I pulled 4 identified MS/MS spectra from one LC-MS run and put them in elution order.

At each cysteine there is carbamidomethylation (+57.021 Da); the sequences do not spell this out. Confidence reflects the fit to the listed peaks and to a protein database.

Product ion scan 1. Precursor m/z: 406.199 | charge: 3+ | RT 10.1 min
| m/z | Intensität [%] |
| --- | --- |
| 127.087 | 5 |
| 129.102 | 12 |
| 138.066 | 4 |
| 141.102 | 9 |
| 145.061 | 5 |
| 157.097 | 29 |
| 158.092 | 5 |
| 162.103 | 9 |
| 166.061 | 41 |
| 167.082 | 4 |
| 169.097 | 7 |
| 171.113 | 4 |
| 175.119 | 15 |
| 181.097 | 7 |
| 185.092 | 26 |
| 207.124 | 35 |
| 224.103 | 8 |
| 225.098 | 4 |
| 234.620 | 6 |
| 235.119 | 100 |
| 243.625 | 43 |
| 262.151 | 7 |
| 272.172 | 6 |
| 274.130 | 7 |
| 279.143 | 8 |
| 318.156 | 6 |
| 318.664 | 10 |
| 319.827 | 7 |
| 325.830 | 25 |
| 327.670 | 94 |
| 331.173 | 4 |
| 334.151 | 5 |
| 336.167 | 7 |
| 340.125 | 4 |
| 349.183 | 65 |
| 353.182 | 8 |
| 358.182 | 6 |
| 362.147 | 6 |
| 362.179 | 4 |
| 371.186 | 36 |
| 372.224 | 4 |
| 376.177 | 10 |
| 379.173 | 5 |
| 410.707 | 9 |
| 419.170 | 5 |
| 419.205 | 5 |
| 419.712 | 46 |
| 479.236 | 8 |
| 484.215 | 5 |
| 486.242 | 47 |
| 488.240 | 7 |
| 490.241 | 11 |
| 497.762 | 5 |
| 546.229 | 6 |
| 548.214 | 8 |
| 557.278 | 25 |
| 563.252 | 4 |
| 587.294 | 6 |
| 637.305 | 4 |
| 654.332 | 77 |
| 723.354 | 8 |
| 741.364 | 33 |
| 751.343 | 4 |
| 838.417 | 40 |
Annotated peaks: 141.10 -> internal PA-CO | 145.06 -> b1 | 157.10 -> internal PS-CO | 158.09 -> y1-NH3 | 167.08 -> internal PS-H2O | 169.10 -> internal PA | 175.12 -> y1 | 185.09 -> internal PS | 207.12 -> internal PH-CO | 224.10 -> b2-H2O | 225.10 -> internal HS | 234.62 -> y4-H2O++ | 235.12 -> internal PH | 243.63 -> y4++ | 262.15 -> y2 | 279.14 -> y5++ | 318.66 -> y6-H2O++ | 325.83 -> y9+++ | 327.67 -> y6++ | 331.17 -> y3-H2O | 349.18 -> y3 | 353.18 -> internal PSPA | 358.18 -> y10+++ | 362.18 -> y7-H2O++ | 371.19 -> y7++ | 379.17 -> b3 | 410.71 -> y8-H2O++ | 419.21 -> internal PHPS | 419.71 -> y8++ | 479.24 -> y9-H2O++ | 486.24 -> y4 | 488.24 -> y9++ | 490.24 -> internal PSPAH | 557.28 -> y5 | 563.25 -> b5 | 587.29 -> internal PHPSPA | 637.31 -> y6-NH3 | 654.33 -> y6 | 723.35 -> y7-H2O | 741.36 -> y7 | 838.42 -> y8
Top hit: (+43.01)-TPHPSPAHSSR (confidence 0.99)
Theoretical neutral mass: 1215.5745 Da | Share of listed intensity explained: 84%

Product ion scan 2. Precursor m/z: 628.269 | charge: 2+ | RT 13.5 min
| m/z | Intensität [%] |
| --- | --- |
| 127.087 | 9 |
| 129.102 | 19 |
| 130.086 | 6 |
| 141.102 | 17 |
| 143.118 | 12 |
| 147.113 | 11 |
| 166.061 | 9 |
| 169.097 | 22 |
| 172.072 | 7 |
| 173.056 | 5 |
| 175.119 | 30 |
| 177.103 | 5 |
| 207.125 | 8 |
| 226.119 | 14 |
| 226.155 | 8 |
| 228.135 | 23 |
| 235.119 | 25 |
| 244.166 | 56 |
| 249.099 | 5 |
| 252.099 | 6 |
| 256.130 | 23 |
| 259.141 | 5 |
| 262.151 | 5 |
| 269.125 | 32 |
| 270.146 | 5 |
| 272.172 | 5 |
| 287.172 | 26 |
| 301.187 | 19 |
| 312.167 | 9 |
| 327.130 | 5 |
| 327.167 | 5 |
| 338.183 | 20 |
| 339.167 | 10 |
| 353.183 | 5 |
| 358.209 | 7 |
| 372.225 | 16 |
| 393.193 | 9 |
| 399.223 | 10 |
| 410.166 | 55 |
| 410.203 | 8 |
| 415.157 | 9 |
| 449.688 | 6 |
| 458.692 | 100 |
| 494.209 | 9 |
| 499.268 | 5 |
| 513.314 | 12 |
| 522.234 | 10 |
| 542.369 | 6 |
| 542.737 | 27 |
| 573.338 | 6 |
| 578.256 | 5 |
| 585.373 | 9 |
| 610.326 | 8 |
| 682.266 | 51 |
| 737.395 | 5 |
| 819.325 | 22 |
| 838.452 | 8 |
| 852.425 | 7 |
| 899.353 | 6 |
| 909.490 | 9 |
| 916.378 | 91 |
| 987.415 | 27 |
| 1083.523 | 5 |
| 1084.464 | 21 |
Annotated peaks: 141.10 -> internal AP-CO | 169.10 -> internal AP | 172.07 -> b2 | 175.12 -> y1 | 207.13 -> internal PH-CO | 235.12 -> internal PH | 262.15 -> y2 | 269.13 -> b3 | 393.19 -> y3 | 410.17 -> y6++ | 449.69 -> y7-H2O++ | 458.69 -> y7++ | 494.21 -> y8++ | 522.23 -> y4 | 542.74 -> y9++ | 578.26 -> y10++ | 682.27 -> y5 | 819.33 -> y6 | 899.35 -> y7-NH3 | 916.38 -> y7 | 987.42 -> y8 | 1084.46 -> y9
Top hit: (+43.01)-GAPAPHCEMSR (confidence 0.99)
Theoretical neutral mass: 1254.5234 Da | Share of listed intensity explained: 56%

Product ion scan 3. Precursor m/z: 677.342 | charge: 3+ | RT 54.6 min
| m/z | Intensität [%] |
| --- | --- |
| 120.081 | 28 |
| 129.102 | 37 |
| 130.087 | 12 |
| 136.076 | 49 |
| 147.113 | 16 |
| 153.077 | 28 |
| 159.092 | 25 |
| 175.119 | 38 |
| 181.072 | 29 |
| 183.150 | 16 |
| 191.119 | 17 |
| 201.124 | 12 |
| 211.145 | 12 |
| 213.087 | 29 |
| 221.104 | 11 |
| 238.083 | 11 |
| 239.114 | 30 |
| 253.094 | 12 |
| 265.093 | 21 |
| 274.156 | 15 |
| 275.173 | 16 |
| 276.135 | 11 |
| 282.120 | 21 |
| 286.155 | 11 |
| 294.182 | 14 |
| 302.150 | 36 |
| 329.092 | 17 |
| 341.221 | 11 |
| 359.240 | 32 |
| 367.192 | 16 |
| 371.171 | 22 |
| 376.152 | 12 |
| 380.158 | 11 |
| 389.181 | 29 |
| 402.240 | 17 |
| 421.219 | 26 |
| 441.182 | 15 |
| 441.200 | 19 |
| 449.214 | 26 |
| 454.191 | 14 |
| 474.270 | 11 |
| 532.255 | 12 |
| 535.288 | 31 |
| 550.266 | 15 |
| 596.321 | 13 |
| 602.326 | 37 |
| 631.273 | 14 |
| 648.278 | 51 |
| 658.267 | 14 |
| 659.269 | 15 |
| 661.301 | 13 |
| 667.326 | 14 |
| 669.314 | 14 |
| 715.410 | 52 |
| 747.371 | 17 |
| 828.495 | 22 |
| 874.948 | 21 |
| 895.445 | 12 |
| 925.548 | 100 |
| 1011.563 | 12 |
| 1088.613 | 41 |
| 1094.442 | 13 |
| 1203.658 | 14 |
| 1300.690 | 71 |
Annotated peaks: 136.08 -> immonium Y | 153.08 -> a1 | 175.12 -> y1 | 181.07 -> b1 | 282.12 -> b2 | 359.24 -> y3 | 376.15 -> internal PDY | 449.21 -> internal PVDH | 474.27 -> y4 | 602.33 -> y5 | 715.41 -> y6 | 828.50 -> y7 | 874.95 -> y15++ | 925.55 -> y8 | 1088.61 -> y9 | 1300.69 -> y11
Top hit: (+43.01)-HTPVDHPDYPLLQDALR (confidence 0.99)
Theoretical neutral mass: 2029.0017 Da | Share of listed intensity explained: 41%

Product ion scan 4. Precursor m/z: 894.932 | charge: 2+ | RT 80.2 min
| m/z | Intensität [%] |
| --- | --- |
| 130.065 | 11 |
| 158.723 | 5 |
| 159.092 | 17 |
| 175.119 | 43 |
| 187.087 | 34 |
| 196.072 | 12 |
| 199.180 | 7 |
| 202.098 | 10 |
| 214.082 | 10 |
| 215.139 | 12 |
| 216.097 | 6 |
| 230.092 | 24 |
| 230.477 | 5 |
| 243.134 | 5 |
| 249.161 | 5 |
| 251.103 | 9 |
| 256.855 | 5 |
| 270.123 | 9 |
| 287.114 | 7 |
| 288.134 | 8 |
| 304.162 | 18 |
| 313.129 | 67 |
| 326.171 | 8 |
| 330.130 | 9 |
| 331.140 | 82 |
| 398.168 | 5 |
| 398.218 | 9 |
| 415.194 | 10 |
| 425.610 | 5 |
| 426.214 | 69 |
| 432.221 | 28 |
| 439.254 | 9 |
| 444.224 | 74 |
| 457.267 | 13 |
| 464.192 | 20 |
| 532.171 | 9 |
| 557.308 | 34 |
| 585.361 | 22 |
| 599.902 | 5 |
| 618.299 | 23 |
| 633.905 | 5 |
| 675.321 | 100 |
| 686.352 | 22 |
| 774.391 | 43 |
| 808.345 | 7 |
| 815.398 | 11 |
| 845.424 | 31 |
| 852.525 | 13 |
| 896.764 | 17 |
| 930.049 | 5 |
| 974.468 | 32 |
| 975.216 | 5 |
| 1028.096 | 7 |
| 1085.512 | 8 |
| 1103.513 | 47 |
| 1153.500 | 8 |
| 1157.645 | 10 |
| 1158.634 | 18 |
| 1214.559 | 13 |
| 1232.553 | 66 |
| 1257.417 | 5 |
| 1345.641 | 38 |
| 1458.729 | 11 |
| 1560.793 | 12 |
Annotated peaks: 159.09 -> immonium W | 175.12 -> y1 | 202.10 -> a1 | 215.14 -> internal TL | 230.09 -> b1 | 243.13 -> internal LE | 304.16 -> y2 | 313.13 -> b2-H2O | 330.13 -> internal EEA | 331.14 -> b2 | 415.19 -> y3-NH3 | 426.21 -> b3-H2O | 432.22 -> y3 | 444.22 -> b3 | 457.27 -> internal TLLE | 557.31 -> b4 | 618.30 -> y4 | 675.32 -> y5 | 686.35 -> b5 | 774.39 -> y6 | 815.40 -> b6 | 845.42 -> y7 | 974.47 -> y8 | 1103.51 -> y9 | 1232.55 -> y10 | 1345.64 -> y11 | 1458.73 -> y12
Top hit: (+43.01)-WTLLEEEAVGWQER (confidence 0.99)
Theoretical neutral mass: 1787.8479 Da | Share of listed intensity explained: 72%

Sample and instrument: In terms of species, the sample is from Homo sapiens. Conditions of this sample: clinical group: histologically normal; time: adult; material: monocytes; extract: basic reversed-phase peptide fractionation; method: basic reversed-phase fractionation, LTQ Orbitrap Elite; fraction: 10. Protein cleavage by trypsin. Fragment ions were generated by HCD.